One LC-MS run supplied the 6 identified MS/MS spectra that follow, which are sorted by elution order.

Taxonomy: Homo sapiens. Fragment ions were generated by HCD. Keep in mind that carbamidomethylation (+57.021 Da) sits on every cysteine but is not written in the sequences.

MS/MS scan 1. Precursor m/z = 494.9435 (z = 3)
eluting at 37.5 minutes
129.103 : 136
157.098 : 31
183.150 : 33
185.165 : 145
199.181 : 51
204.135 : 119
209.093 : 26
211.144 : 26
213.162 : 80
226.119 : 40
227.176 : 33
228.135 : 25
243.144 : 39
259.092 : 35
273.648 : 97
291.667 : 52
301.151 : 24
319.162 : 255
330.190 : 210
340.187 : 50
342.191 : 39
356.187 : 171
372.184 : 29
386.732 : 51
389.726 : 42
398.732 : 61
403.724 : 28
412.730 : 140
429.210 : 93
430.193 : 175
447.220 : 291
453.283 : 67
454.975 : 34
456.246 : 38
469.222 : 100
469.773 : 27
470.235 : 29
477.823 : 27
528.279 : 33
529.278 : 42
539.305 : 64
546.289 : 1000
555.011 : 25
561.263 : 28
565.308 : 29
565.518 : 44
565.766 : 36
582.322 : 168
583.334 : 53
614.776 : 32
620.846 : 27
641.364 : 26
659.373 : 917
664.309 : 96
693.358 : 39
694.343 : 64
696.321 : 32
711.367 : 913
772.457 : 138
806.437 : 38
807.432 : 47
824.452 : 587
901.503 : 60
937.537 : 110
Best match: NKPIEEIIVQN(deam)GK (almost certain, 98%)
Calculated monoisotopic mass: 1481.8090 Da
Share of listed intensity explained: 87%
Protein match: Rab GDP dissociation inhibitor beta (GDI2, P50395)
Residues the ladder does not order: N1-K2, P3-I4, G12-K13
Fragment assignments: y1-H2O 129.103 | internal-PI-CO 183.150 | internal-IV-CO 185.165 | internal-II-CO 199.181 | y2 204.135 | internal-PI 211.144 | internal-IV 213.162 | b2-NH3 226.119 | internal-II 227.176 | internal-VQ 228.135 | b2 243.144 | internal-EE 259.092 | y5^2 273.648 | b5^2 291.667 | y3-H2O 301.151 | y3 319.162 | y6^2 330.190 | internal-PIE 340.187 | b6^2 356.187 | y7^2 386.732 | b7-H2O^2 403.724 | b7^2 412.730 | y4-H2O 429.210 | y4-NH3 430.193 | y4 447.220 | b4 453.283 | internal-IVQN(deam) 456.246 | y5 546.289 | b5 582.322 | y11^2 620.846 | y6 659.373 | b6-H2O 693.358 | b6-NH3 694.343 | b6 711.367 | y7 772.457 | b7-H2O 806.437 | b7-NH3 807.432 | b7 824.452 | y8 901.503 | b8 937.537

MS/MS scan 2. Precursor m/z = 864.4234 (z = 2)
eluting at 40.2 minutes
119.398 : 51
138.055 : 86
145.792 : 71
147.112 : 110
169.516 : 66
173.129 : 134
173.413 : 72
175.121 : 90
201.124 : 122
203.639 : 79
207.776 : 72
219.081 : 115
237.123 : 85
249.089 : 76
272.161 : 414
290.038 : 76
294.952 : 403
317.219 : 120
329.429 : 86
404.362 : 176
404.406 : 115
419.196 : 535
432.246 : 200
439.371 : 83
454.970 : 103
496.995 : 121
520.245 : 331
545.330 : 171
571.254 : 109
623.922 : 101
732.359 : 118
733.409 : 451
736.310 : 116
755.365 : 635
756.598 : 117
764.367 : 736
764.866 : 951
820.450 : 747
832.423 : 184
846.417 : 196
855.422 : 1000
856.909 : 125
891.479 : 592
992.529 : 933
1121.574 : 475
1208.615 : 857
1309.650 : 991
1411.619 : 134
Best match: SIAM(ox)TSETASSTIDGLK (almost certain, 99%)
Calculated monoisotopic mass: 1726.8295 Da
Share of listed intensity explained: 81%
Protein match: Rab proteins geranylgeranyltransferase component A 1 (CHM, P24386)
Residues the ladder does not order: S1-I2, S11-T12, G15-L16
Fragment assignments: y1 147.112 | a2 173.129 | b2 201.124 | internal-AM(ox) 219.081 | internal-M(ox)T 249.089 | b3 272.161 | y3 317.219 | b4 419.196 | y4 432.246 | b5 520.245 | y5 545.330 | y7 733.409 | b7 736.310 | y15-H2O^2 755.365 | y15^2 764.367 | y15^2 M+1 764.866 | y8 820.450 | precursor-CH4SO^2 832.423 | precursor-H2O^2 855.422 | y9 891.479 | y10 992.529 | y11 1121.574 | y12 1208.615 | y13 1309.650 | b14 1411.619

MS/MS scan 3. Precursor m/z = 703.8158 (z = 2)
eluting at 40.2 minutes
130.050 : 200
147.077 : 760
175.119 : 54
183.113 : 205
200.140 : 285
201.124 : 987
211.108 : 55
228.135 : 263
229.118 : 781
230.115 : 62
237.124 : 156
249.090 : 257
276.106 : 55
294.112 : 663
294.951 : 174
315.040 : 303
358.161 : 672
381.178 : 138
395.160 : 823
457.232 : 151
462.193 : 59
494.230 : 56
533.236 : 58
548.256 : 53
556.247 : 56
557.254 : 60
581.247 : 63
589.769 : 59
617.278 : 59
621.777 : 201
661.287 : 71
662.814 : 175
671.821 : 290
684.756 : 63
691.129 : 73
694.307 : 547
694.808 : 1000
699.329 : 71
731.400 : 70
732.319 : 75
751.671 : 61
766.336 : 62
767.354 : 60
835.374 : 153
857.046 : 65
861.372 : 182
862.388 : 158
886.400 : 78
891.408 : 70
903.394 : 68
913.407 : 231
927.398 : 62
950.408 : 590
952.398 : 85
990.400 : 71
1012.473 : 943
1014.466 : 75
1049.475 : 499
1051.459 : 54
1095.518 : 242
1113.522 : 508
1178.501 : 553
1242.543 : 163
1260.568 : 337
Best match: DLEVDGHFVTM(ox)Q (almost certain, 99%)
Calculated monoisotopic mass: 1405.6184 Da
Share of listed intensity explained: 74%
Protein match: Ras-related protein Rab-9A (RAB9A, P51151)
Residues the ladder does not order: D1-L2, G6-H7
Fragment assignments: y1-NH3 130.050 | y1 147.077 | a2 201.124 | b2-H2O 211.108 | b2 229.118 | y2-CH4SO 230.115 | internal-TM(ox) 249.090 | y2 294.112 | b3 358.161 | y3 395.160 | b4 457.232 | y4 494.230 | b10-H2O^2 548.256 | y10-NH3^2 581.247 | y10^2 589.769 | b11-H2O^2 621.777 | precursor-CH4SO^2 671.821 | precursor-H2O^2 694.808 | b7 766.336 | y7 835.374 | y8-CH4SO 886.400 | b8 913.407 | y8 950.408 | b9 1012.473 | y9 1049.475 | b10-H2O 1095.518 | b10 1113.522 | y10 1178.501 | b11-H2O 1242.543 | b11 1260.568

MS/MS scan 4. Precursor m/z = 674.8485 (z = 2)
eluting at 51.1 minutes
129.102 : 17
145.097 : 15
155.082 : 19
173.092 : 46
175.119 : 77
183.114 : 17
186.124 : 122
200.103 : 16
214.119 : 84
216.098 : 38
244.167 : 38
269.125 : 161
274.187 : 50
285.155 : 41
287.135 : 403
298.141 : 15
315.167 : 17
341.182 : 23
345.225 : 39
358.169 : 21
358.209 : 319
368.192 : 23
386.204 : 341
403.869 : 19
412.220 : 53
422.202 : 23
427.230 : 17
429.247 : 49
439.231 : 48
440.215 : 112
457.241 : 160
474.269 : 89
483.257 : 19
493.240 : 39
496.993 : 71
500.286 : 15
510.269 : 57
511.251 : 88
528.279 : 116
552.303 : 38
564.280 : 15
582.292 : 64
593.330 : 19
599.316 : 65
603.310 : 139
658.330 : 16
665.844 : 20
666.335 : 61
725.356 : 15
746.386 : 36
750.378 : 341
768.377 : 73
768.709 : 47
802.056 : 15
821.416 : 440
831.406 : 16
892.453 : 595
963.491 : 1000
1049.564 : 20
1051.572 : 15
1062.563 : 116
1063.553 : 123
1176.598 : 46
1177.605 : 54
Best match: ATNVAAAFEEAVR (almost certain, 99%)
Calculated monoisotopic mass: 1347.6783 Da
Share of listed intensity explained: 87%
Protein match: Ras-related protein Rab-9A (RAB9A, P51151)
Residues the ladder does not order: A1-T2
Fragment assignments: a2 145.097 | b2-H2O 155.082 | b2 173.092 | y1 175.119 | internal-NV-CO 186.124 | internal-NV 214.119 | internal-TN 216.098 | b3-H2O 269.125 | y2 274.187 | internal-NVA 285.155 | b3 287.135 | internal-TNV 315.167 | y3 345.225 | a4 358.209 | b4-H2O 368.192 | b4 386.204 | a5 429.247 | b5-H2O 439.231 | b5-NH3 440.215 | b5 457.241 | y4 474.269 | a6 500.286 | b6-H2O 510.269 | b6-NH3 511.251 | b6 528.279 | b7-NH3 582.292 | b7 599.316 | y5 603.310 | precursor-H2O^2 665.844 | precursor-NH3^2 666.335 | b8 746.386 | y6 750.378 | y7 821.416 | y8 892.453 | y9 963.491 | y10 1062.563 | y11 1176.598 | y11 M+1 1177.605

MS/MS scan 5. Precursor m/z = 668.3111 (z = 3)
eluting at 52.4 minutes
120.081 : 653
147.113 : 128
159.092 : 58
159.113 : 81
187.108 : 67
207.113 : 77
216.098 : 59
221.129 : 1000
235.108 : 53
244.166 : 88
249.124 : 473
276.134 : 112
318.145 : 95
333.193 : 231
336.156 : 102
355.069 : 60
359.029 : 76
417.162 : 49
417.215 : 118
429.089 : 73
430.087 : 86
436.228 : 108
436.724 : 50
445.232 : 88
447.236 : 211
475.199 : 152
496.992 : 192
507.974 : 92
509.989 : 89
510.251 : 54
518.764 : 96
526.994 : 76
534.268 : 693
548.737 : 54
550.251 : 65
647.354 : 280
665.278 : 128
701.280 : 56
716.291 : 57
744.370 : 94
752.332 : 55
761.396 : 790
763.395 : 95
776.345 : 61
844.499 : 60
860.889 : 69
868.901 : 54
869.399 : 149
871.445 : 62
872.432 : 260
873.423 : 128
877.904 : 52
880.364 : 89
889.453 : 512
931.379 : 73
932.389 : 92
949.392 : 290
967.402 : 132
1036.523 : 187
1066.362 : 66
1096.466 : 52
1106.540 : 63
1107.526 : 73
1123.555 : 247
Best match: TFSVDDSQSFQNLSNWK (almost certain, 99%)
Calculated monoisotopic mass: 2001.9068 Da
Share of listed intensity explained: 80%
Protein match: Ras-related protein Rab-9A (RAB9A, P51151)
Residues the ladder does not order: T1-F2, V4-D5, S7-Q8
Fragment assignments: imm F 120.081 | y1 147.113 | imm W 159.092 | internal-SV-CO 159.113 | internal-SV 187.108 | internal-FS-CO 207.113 | internal-SQ 216.098 | a2 221.129 | internal-FS 235.108 | b2 249.124 | internal-FQ 276.134 | b3-H2O 318.145 | y2 333.193 | b3 336.156 | internal-SVDD 417.162 | b4-H2O 417.215 | y7-H2O^2 436.228 | y7^2 445.232 | y3 447.236 | y8-NH3^2 510.251 | y8^2 518.764 | y4 534.268 | b5 550.251 | y5 647.354 | b6 665.278 | y6-NH3 744.370 | y6 761.396 | y13-NH3^2 776.345 | y15-H2O^2 868.901 | y15-NH3^2 869.399 | y7-H2O 871.445 | y7-NH3 872.432 | y15^2 877.904 | b8 880.364 | y7 889.453 | b9-H2O 949.392 | b9 967.402 | y8 1036.523 | b10-H2O 1096.466 | y9 1123.555

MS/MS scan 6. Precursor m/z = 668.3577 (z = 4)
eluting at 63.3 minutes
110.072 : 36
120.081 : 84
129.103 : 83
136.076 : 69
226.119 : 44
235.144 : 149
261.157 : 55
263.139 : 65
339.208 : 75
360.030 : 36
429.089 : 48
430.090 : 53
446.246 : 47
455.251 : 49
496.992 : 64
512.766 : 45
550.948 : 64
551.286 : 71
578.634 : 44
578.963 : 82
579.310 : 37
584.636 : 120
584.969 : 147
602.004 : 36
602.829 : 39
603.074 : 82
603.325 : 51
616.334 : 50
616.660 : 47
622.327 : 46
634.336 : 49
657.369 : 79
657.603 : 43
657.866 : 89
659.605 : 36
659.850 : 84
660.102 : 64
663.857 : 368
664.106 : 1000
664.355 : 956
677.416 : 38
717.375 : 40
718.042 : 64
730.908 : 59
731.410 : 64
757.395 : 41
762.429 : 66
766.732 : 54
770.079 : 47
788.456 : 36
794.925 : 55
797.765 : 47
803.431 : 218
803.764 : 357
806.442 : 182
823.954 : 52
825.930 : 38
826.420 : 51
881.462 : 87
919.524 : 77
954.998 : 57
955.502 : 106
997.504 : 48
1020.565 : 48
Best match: RYVTNKFDTQLFHTIGVEFLNK (highly likely, 90%)
Calculated monoisotopic mass: 2669.3966 Da
Share of listed intensity explained: 66%
Protein match: Ras-related protein Rab-9A (RAB9A, P51151)
Residues the ladder does not order: R1-N5, T9-F12, G16-E18, F19-L20, N21-K22
Fragment assignments: imm H 110.072 | imm F 120.081 | y1-H2O 129.103 | imm Y 136.076 | internal-YV-CO 235.144 | y2 261.157 | internal-YV 263.139 | b7-H2O^2 446.246 | b7^2 455.251 | b8^2 512.766 | b13^3 550.948 | b13^3 M+1 551.286 | y10^2 579.310 | b14^3 584.636 | b14^3 M+1 584.969 | b15^3 622.327 | b5 634.336 | precursor-H2O^4 663.857 | precursor-NH3^4 664.106 | precursor-NH3^4 M+1 664.355 | b18^3 717.375 | y6-H2O 731.410 | b12^2 757.395 | b6 762.429 | y7 806.442 | y14^2 823.954 | b13^2 825.930 | y15^2 881.462 | y8 919.524 | y16^2 954.998 | y16^2 M+1 955.502 | y9 1020.565